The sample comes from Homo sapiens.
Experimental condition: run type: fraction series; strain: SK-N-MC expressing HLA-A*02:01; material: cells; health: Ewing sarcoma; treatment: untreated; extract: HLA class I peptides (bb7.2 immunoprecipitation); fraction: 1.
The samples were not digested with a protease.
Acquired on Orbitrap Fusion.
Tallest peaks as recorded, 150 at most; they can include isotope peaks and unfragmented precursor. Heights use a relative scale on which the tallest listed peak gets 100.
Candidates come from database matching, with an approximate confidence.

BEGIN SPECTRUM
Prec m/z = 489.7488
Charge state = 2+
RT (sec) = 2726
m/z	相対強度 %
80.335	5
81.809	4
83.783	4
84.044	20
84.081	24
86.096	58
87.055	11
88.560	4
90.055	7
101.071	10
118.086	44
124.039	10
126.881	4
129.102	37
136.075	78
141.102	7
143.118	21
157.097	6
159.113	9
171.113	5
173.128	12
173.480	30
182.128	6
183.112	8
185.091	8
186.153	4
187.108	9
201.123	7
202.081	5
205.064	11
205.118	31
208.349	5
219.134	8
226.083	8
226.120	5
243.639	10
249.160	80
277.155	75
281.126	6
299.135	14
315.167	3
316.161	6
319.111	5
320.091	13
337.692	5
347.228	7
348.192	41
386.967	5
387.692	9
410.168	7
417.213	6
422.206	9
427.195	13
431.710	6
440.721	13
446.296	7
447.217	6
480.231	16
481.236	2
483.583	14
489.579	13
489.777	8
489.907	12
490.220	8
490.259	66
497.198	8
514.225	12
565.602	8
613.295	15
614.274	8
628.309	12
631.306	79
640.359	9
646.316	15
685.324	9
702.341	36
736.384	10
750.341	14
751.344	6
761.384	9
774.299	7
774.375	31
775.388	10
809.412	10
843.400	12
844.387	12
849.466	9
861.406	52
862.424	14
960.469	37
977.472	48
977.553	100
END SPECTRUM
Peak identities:
84.044  imm Q-NH3
86.096  imm L/I
87.055  imm N
101.071  imm Q
118.086  y1
136.075  imm Y
157.097  PS-CO internal
185.091  PS internal
187.108  y2-H2O
202.081  SN internal
205.118  y2
249.160  a2
277.155  b2
281.126  PSN-H2O internal
299.135  PSN internal
315.167  y3-H2O
348.192  b3
427.195  PSNQ internal
447.217  y4
514.225  PSNQS internal
613.295  y6-H2O
614.274  y6-NH3
628.309  b6-H2O
631.306  y6
646.316  b6
685.324  y7-NH3
702.341  y7
774.375  b7
843.400  b8-H2O
844.387  b8-NH3
861.406  b8
First choice: YLAPSNQSV 0.99
Modified residues: none
Calculated monoisotopic mass: 977.4818 Da
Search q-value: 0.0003
Source protein: GPN-loop GTPase 2 (GPN2, Q9H9Y4)
Residues: 295-303
Measured neutral mass: 977.483 Da
Order not shown by the fragments: Y1-L2, P4-S5